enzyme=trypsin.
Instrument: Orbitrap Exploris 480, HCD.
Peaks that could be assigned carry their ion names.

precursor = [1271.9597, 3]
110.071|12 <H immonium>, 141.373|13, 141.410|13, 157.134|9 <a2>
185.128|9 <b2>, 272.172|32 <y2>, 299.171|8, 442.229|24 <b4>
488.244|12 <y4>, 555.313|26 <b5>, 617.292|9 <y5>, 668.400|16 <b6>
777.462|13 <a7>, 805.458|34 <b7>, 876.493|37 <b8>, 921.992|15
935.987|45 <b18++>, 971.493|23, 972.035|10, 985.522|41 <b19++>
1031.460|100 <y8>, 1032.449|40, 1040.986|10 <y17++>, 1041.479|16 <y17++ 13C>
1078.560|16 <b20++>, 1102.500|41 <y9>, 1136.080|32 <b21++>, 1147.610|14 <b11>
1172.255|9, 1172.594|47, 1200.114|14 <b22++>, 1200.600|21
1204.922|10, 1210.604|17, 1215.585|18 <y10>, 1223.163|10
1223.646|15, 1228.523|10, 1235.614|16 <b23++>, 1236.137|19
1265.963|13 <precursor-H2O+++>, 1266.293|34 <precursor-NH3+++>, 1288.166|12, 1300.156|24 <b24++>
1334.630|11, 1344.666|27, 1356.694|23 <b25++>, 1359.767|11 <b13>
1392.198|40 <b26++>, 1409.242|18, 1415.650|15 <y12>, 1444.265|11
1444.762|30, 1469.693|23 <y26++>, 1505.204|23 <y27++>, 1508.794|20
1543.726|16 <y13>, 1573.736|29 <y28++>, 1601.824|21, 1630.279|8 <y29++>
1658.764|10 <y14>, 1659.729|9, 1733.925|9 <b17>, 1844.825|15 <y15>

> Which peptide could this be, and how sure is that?
- LAQELLHAGVDVITTGDHVWDQAELAPWMESEPR, almost certain

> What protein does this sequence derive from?
Metallophosphoesterase (Amuc_0072, B2ULC8), residues 52 to 85.

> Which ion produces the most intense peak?
m/z 1031.460, ion y8, the last 8 residues (PWMESEPR), charge 1+.